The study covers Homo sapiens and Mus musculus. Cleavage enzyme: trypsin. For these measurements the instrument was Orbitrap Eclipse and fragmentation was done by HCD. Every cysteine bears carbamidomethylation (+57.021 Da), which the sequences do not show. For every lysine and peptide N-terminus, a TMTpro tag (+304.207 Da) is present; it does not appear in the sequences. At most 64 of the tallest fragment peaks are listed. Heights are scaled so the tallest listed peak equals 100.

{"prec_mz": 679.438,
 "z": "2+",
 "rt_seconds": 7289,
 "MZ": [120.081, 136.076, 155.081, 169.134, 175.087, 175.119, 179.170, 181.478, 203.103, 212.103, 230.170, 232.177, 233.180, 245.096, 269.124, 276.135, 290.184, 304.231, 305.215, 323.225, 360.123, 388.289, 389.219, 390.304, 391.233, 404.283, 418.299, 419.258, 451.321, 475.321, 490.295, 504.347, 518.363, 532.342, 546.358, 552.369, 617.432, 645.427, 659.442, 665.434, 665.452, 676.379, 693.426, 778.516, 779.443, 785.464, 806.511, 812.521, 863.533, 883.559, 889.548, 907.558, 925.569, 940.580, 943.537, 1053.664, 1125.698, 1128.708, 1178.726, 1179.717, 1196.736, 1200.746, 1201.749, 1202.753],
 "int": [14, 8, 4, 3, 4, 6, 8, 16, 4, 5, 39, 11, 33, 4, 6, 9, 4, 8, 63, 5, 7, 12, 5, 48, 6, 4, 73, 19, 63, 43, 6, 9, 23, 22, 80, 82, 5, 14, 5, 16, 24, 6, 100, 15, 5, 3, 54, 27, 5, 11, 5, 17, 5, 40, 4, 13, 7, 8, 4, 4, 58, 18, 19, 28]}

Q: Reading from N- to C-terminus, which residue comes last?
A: Lysine, symbol K.

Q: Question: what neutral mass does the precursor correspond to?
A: The value is 1356.861 Da, the product of (m/z − 1.00728) and 2.

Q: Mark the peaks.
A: 120.081 (immonium F), 276.135 (int GAF), 305.215 (whole tag), 389.219 (int GAFI), 390.304 (a1), 418.299 (b1), 451.321 (y1), 475.321 (b2), 518.363 (a3), 546.358 (b3), 552.369 (y2), 665.434 (a4), 665.452 (y3), 693.426 (b4), 778.516 (a5), 806.511 (b5), 812.521 (y4), 883.559 (y5), 889.548 (b6-H2O), 907.558 (b6), 940.580 (y6)

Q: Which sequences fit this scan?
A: LGAFITK
Confidence: fairly confident
Close rivals: -

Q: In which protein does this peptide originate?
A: Regulating synaptic membrane exocytosis protein 1 (RIMS1, Q86UR5, Homo sapiens), residues 631 to 637; number of other genes with the same peptide: 2.

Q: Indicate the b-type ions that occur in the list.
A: b1, b2, b3, b4, b5 and b6.